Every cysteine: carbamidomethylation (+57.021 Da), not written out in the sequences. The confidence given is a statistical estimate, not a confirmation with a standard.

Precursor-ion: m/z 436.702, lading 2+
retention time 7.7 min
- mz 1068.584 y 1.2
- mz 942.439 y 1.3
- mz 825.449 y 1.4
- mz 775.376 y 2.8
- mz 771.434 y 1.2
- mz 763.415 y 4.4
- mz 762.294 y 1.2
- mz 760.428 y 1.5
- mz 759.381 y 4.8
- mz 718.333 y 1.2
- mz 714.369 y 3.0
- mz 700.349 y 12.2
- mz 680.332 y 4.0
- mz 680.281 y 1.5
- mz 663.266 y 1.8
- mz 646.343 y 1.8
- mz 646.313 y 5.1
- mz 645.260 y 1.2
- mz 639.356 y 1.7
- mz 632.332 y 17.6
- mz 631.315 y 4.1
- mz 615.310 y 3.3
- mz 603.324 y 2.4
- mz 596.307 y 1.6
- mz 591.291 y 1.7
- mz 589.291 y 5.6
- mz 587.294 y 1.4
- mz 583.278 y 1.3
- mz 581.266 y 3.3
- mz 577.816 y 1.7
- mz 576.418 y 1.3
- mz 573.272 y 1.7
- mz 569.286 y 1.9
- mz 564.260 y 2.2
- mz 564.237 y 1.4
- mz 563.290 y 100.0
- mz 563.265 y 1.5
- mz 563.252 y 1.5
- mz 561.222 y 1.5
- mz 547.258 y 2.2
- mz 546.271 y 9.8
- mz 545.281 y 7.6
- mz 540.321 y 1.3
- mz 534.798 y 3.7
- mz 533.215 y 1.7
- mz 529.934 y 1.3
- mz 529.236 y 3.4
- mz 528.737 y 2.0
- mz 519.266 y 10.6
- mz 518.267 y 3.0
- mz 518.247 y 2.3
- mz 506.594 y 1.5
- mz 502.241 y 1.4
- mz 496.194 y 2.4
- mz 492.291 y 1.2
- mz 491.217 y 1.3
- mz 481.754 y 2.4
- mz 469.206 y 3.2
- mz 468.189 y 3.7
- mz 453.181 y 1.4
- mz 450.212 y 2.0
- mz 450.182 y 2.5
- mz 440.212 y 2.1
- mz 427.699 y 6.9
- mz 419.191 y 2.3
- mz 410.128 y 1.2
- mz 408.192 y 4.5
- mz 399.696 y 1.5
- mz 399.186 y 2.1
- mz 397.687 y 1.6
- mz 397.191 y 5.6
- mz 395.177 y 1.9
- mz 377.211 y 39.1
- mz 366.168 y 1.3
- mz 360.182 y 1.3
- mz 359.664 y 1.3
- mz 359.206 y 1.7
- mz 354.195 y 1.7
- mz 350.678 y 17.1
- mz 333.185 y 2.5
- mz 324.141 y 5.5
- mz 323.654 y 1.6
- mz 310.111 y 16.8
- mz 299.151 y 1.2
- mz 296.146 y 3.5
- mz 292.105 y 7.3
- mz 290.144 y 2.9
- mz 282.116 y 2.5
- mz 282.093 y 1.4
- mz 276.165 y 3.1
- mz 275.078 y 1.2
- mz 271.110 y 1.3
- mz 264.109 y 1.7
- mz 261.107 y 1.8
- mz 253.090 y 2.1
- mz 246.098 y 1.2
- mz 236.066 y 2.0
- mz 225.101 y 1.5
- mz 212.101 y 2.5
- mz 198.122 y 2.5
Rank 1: GDHWTTR
Est. probability: 99%
Modifications: none | Theoretical neutral mass: 871.3937 Da | Matched intensity: 55% | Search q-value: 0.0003 | Protein's organism: Homo sapiens | Precursor neutral mass: 871.389 Da
Explained peaks: 563.290 is y4, 377.211 is y3, 350.678 is y5 2+, 310.111 is b3, 700.349 is y5, 546.271 is y4-NH3, 545.281 is y4-H2O, 292.105 is b3-H2O, 427.699 is precursor-H2O 2+, 324.141 is int(HW), 408.192 is y6 2+, 276.165 is y2, 282.116 is a3, 496.194 is b4, 253.090 is int(DH), 399.186 is y6-H2O 2+, 359.206 is y3-H2O, 680.281 is b6-H2O, 360.182 is y3-NH3

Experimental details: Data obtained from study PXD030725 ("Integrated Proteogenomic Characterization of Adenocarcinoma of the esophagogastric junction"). In terms of species, the sample is from Homo sapiens. The sample: material: esophagogastric junction tissue. Digestion of the proteins employed trypsin. Mass spectrometer: autoflex.